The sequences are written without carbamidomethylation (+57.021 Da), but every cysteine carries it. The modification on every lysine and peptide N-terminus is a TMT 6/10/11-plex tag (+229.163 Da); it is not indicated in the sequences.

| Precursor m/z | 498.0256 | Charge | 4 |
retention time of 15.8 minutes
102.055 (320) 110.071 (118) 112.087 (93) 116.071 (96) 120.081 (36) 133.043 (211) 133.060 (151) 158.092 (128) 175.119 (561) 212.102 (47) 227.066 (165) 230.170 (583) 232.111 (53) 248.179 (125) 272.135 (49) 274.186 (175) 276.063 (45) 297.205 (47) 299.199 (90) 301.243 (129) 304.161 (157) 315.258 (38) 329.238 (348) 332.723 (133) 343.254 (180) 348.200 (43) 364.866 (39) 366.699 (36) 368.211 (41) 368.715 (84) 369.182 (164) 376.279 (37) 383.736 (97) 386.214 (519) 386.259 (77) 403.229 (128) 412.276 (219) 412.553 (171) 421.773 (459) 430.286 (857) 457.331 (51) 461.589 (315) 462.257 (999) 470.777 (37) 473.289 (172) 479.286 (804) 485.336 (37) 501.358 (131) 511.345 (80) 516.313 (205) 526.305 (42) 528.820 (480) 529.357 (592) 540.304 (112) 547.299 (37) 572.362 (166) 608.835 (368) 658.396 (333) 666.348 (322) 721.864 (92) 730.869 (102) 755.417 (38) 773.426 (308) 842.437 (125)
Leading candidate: VTVEDCVDKVPNR
Confidence: 99%
PTMs: only the fixed ones
Monoisotopic mass: 1988.0767 Da
Bonds covered: 10 of 12
Taxon: Qipengyuania flava
Neutral mass: 1988.073 Da
Order not shown by the fragments: K9-V10, P11-N12
Ions assigned: {"175.12": "y1", "386.21": "y3", "421.77": "y5^2", "479.29": "y6^2", "528.82": "y7^2", "608.84": "y8^2", "666.35": "y9^2", "730.87": "y10^2", "329.24": "b1", "430.29": "b2", "529.36": "b3", "658.40": "b4", "773.43": "b5", "158.09": "y1-NH3", "272.14": "y2-NH3", "470.78": "y6-NH3^2", "721.86": "y10-H2O^2", "412.28": "b2-H2O", "511.35": "b3-H2O", "755.42": "b5-H2O", "301.24": "a1", "501.36": "a3", "212.10": "internal PN", "276.06": "internal DC", "457.33": "internal KV", "473.29": "internal DK", "572.36": "internal VDK", "102.06": "E immonium", "112.09": "R-NH3 immonium", "133.04": "C(cam) immonium", "230.17": "whole tag"}

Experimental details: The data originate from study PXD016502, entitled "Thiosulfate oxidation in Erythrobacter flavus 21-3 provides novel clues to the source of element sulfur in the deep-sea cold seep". Sample origin: Qipengyuania flava. The study asks how the cold-seep bacterium Erythrobacter flavus 21-3, which lacks the Sox complex, oxidises thiosulfate and makes zero-valent sulfur. TMT proteomics compared cells grown in 2216E medium with or without 40 mM thiosulfate, harvested at 18 h and 36 h, in three biological replicates. Candidate genes were then tested with knockout mutants. Conditions of this sample: strain: 21-3; genome: CP032228; material: cells; genotype: wild type; medium: 2216E marine broth in artificial seawater. Proteins were cut into peptides with trypsin. MS2 spectra: HCD, acquired on Q Exactive Plus.